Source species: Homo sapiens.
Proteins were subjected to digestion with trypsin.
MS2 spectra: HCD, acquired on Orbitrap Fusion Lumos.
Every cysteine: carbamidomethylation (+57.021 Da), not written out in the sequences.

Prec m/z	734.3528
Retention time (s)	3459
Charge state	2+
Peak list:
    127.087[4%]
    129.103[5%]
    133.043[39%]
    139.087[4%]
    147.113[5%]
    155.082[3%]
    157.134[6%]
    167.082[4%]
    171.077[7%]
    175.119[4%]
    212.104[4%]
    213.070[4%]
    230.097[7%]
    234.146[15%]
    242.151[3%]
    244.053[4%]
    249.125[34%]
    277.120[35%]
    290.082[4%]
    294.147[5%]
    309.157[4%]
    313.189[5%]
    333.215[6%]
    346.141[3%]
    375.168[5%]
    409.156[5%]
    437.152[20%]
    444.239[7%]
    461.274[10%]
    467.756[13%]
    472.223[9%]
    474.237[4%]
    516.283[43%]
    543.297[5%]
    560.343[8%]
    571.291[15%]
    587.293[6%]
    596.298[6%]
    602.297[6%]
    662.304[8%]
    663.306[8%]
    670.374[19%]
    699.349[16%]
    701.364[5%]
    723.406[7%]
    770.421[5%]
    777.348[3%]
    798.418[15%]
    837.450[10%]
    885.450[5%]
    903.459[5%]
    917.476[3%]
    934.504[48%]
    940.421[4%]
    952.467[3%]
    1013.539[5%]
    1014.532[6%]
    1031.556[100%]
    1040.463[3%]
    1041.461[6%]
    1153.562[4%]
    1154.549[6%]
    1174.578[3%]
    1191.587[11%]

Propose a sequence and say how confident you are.
FECPPNYVQVSK
Probability: 99%

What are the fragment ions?
mz,ion
129.103,y1-H2O
133.043,immonium C(cam)
147.113,y1
212.104,internal-PN
234.146,y2
249.125,a2
277.120,b2
290.082,internal-EC
309.157,internal-PPN
333.215,y3
375.168,internal-PNY
409.156,a3
437.152,b3
461.274,y4
467.756,y8++
472.223,internal-PPNY
474.237,internal-PNYV
516.283,y9++
560.343,y5
571.291,internal-PPNYV
587.293,y10-H2O++
596.298,y10++
602.297,internal-PNYVQ
699.349,internal-PPNYVQ
701.364,internal-PNYVQV
723.406,y6
837.450,y7
917.476,y8-NH3
934.504,y8
1013.539,y9-H2O
1014.532,y9-NH3
1031.556,y9
1191.587,y10